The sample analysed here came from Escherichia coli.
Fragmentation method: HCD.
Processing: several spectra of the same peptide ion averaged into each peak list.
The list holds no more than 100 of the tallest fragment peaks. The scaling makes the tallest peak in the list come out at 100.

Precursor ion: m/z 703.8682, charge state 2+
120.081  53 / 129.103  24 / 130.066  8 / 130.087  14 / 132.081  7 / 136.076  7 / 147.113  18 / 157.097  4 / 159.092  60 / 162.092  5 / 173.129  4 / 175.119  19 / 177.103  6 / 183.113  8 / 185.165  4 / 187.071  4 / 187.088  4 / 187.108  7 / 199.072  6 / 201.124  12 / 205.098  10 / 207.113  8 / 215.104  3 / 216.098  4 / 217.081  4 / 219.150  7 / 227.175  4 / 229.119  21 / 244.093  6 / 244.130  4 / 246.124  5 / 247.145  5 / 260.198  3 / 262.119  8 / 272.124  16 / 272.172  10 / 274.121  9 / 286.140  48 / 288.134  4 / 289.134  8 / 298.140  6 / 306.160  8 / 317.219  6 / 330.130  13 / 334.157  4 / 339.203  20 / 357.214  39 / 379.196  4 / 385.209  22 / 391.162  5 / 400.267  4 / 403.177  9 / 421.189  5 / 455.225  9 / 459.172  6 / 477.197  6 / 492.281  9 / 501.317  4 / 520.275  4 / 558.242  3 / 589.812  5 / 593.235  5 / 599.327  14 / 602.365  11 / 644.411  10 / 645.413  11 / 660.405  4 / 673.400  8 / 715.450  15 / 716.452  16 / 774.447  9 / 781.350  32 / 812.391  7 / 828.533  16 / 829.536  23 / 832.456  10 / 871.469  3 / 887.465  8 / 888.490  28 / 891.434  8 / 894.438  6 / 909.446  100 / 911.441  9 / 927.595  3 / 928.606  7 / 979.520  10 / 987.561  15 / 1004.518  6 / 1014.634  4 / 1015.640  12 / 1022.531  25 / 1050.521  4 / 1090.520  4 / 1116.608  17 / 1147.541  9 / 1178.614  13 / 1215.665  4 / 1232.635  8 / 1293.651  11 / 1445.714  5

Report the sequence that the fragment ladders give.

A neutral mass of 1405.722 Da follows from the precursor at m/z 703.8682 with charge 2+.

y-ion series, C-terminus onward, starting at 19.018 (water plus a proton):
y1 147.113: +128.095 = K
y2 260.198: +113.085 = L/I
y3 317.219: +57.021 = G
y ion 812.391: +495.172 = a stretch of undetermined residues
y ion 909.446: +97.055 = P
y ion 1022.531: +113.085 = L/I
y ion 1178.614: +156.083 = a gap that may be R, or G + V (this step gives no order)
y ion 1293.651: +115.037 = D
MH+ - last y ion: 113.08 = L/I

b series, reading in from the N-terminus, initial value a proton (1.007):
b2 229.119: +228.112 = a gap that may be D + L/I, or E + V, or M + P (this step gives no order)
b3 286.140: +57.021 = G
b4 385.209: +99.069 = V
b ion 1090.520: +705.311 = a stretch of undetermined residues
b ion 1147.541: +57.021 = G
MH+ less water exceeds the last b ion by 241.18, corresponding to a gap that may be K + L/I (this step gives no order)

Combined: LDGVLP[495.172 Da]GLK. These steps give only the mass of each gap. Mass does not tell L from I, so L stands for either.

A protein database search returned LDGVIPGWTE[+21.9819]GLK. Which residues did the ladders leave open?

GWTE[+21.9819] accounts for the 495.172 gap (calc. 495.173).
The peptide's calculated mass is 1405.722 Da.

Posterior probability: 0.99
Fragment matches: 909.446 y8, 159.092 immonium W, 286.140 b3, 357.214 a4, 1022.531 y9, 129.103 y1-H2O, 385.209 b4, 229.119 b2, 147.113 y1, 272.124 internal DGV, 130.087 y1-NH3, 1178.614 y11, 201.124 a2, 1293.651 y12, 455.225 y8(2+), 1147.541 b11, 891.434 y8-H2O, 812.391 y7, 1004.518 y9-H2O, 317.219 y3, 589.812 y11(2+), 593.235 internal PGWTE[+21.9819], 1090.520 b10, 260.198 y2